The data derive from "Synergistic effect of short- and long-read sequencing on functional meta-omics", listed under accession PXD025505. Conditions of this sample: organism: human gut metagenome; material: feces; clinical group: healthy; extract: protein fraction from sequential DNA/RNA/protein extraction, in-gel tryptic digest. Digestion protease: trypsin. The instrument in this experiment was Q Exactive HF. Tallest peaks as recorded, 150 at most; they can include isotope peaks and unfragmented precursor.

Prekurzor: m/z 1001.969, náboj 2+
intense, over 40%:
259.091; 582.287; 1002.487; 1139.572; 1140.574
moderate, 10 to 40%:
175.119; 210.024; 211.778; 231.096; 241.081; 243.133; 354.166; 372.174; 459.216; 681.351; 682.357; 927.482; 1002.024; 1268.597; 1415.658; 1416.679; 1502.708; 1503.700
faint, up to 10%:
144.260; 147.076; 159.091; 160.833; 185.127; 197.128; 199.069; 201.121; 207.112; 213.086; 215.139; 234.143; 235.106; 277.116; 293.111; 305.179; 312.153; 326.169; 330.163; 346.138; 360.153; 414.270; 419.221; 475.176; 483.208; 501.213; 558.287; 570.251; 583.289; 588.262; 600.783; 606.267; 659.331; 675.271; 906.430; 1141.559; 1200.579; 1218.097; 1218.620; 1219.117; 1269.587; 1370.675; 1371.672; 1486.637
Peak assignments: y2 +SK at 234.143 | y3 +A at 305.179 | y4 +N at 419.221 | y5 +Y at 582.287 | y6 +V at 681.351 | y8 +FV at 927.482 | y10 +PD at 1139.572 | y11 +E at 1268.597 | y12 +F at 1415.658 | y13 +S at 1502.708 | b2 +EE at 259.091 | b3 +L at 372.174 | b4 +E at 501.213 | b5 +S at 588.262 | b2-H2O at 241.081 | b3-H2O at 354.166 | b4-H2O at 483.208 | b5-H2O at 570.251 | a2 at 231.096 | internal SF-CO at 207.112 | internal PD at 213.086 | internal EL-CO at 215.139 | internal SF at 235.106 | internal EL at 243.133 | internal FE at 277.116 | internal LES-H2O at 312.153 | internal LES at 330.163 | internal PDF at 360.153 | internal PDFVV at 558.287 | y5 iso1 at 583.289 | y6 iso1 at 682.357 | y10 iso1 at 1140.574 | y13 iso1 at 1503.700
Best hit: EELESFEPDFVVYNASK (high)
Modifications: none; Monoisotopic mass: 2001.9208 Da; Matched intensity: 62%; Bond coverage: 12 of 16; Observed mass: 2001.923 Da; Specificity: one end was not made by the enzyme; Order taken from the database: P8-D9, F10-V11, S16-K17